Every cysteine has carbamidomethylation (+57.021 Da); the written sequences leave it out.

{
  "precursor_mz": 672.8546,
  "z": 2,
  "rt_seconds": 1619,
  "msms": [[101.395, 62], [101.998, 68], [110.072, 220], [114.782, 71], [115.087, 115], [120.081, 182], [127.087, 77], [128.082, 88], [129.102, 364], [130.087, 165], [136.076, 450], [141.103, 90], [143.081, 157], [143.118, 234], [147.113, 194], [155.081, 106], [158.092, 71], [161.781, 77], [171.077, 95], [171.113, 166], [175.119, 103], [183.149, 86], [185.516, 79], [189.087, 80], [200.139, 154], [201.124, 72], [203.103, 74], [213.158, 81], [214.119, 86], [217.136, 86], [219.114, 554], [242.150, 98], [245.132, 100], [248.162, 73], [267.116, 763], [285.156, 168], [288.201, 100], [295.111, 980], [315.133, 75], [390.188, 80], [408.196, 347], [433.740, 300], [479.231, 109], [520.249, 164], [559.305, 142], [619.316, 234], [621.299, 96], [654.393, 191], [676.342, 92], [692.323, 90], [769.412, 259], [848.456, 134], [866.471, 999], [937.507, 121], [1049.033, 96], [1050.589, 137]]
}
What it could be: {"YMLAPN[Deamidated]GHLVTK": 0.99}
Mods: deamidation on N6; Elemental formula: C61H97N15O17S; Calculated mass: 1343.6908 Da; Share of listed intensity explained: 63%; Cleavages seen: 7 of 11; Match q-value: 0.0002; From protein: Diaminopimelate decarboxylase (ANACAC_01983, B0MEI8); Organism: Anaerostipes caccae
Fragment ions: {"110.072": "immonium H", "129.102": "y1-H2O+", "130.087": "y1-NH3+", "136.076": "immonium Y", "147.113": "y1+", "201.124": "internal-VT", "213.158": "internal-LV", "217.136": "internal-ML-CO", "245.132": "internal-ML", "248.162": "y2+", "267.116": "a2+", "295.111": "b2+", "390.188": "b3-H2O+", "408.196": "b3+", "433.740": "y8++", "479.231": "b4+", "520.249": "internal-PN[Deamidated]GHL", "619.316": "internal-PN[Deamidated]GHLV", "654.393": "y6+", "769.412": "y7+", "848.456": "y8-H2O+", "866.471": "y8+", "937.507": "y9+", "1050.589": "y10+"}

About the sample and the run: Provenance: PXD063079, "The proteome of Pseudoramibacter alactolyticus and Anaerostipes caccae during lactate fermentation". Organisms in this study: Anaerostipes caccae and Pseudoramibacter alactolyticus. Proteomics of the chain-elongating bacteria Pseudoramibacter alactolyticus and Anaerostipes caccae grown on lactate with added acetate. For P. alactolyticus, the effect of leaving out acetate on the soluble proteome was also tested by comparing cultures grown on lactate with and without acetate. Recorded for this sample: material: cells; time: mid-exponential phase. The proteins were cleaved with trypsin. Acquisition details: instrument Q Exactive, fragmentation HCD.